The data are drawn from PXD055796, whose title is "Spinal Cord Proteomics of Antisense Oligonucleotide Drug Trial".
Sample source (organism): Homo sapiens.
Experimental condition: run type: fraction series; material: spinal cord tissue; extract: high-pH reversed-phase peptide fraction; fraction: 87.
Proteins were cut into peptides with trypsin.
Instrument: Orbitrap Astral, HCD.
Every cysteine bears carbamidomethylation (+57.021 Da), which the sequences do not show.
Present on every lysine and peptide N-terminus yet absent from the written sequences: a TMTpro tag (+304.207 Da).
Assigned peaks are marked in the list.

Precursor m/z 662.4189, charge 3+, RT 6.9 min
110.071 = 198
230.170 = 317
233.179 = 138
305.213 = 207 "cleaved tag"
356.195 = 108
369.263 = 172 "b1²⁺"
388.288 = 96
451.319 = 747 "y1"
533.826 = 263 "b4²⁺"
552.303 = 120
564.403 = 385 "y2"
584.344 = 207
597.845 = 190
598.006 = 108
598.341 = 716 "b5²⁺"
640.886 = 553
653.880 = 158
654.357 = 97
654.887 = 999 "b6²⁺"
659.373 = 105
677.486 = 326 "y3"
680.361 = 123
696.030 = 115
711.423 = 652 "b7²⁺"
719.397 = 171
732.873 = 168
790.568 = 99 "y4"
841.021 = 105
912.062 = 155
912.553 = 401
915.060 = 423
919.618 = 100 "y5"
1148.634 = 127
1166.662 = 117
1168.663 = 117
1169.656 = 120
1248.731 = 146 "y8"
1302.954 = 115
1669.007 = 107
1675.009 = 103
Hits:
1) KAEEELLLK (secure, 99%)
Calculated monoisotopic mass: 1984.2390 Da | Bonds covered: 6 of 8 | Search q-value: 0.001 | Order not shown by the fragments: A2-E4